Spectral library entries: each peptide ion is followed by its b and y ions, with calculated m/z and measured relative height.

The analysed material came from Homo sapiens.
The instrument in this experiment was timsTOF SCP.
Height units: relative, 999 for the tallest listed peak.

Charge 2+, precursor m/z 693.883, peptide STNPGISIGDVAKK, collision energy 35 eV
303.130 / 921 b3
346.245 / 331 y3
400.183 / 409 b4
445.313 / 629 y4
457.204 / 564 b5
560.340 / 344 y5
570.288 / 506 b6
617.362 / 999 y6
657.320 / 188 b7
730.446 / 500 y7
817.478 / 804 y8
930.562 / 986 y9
987.583 / 195 y10
1084.636 / 467 y11
1112.558 / 350 b12
1198.679 / 182 y12

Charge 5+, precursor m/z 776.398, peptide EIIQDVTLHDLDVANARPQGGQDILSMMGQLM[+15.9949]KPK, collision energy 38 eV
243.134 / 672 b2
244.166 / 999 y2
409.234 / 810 y7++
519.296 / 560 y4
583.790 / 964 y10++
632.380 / 465 y5
639.340 / 740 b11++
760.439 / 620 y6
817.460 / 586 y7
838.928 / 388 b15++
912.504 / 500 b8
948.501 / 370 y8
952.497 / 836 b17++
1065.053 / 801 b19++
1079.541 / 344 y9
1122.074 / 491 b21++

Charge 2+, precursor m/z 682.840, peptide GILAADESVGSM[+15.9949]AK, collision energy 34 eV
284.197 / 508 b3
355.234 / 784 b4
365.185 / 801 y3
426.271 / 836 b5
509.239 / 534 y5
608.307 / 827 y6
695.339 / 491 y7
757.373 / 456 b8
824.382 / 388 y8
939.409 / 999 y9
1010.446 / 629 y10
1081.483 / 500 y11
1194.567 / 525 y12

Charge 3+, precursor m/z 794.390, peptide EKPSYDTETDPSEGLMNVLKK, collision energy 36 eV
583.746 / 380 b10++
601.403 / 549 y5
608.342 / 590 y11++
665.855 / 999 y12++
675.788 / 608 b12++
732.444 / 345 y6
780.901 / 748 y14++
821.368 / 654 b7
831.424 / 234 y15++
902.549 / 579 y8
950.410 / 53 b8
970.469 / 812 y17++
1051.458 / 181 b9
1062.512 / 543 y19++

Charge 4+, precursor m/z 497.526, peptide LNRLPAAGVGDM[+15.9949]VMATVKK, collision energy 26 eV
275.208 / 979 y2
446.772 / 690 b9++
462.256 / 743 y8++
475.324 / 565 y4
497.319 / 677 b4
532.796 / 631 b11++
546.361 / 486 y5
548.280 / 526 y10++
597.815 / 999 y11++
661.844 / 683 y13++
665.409 / 657 b6
677.401 / 414 y6
736.446 / 592 b7
776.470 / 467 y7
793.468 / 572 b8
1095.554 / 335 y10

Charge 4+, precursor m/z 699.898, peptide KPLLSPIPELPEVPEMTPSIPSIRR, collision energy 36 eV
339.239 / 999 b3
513.806 / 815 y9++
539.355 / 503 b5
544.839 / 858 b10++
579.327 / 652 y10++
636.408 / 581 b6
657.887 / 64 b12++
692.374 / 588 y12++
749.492 / 489 b7
854.956 / 928 y15++
925.558 / 701 y8
975.587 / 432 b9
1024.546 / 595 y18++
1088.671 / 425 b10

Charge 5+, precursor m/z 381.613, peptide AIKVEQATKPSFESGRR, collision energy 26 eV
238.140 / 581 y4++
376.196 / 422 y6++
388.242 / 448 y3
419.712 / 437 y7++
468.238 / 999 y8++
475.274 / 304 y4
532.286 / 342 y9++
541.334 / 122 b5
582.810 / 380 y10++
604.316 / 285 y5
618.328 / 391 y11++
746.879 / 410 y13++
935.469 / 205 y8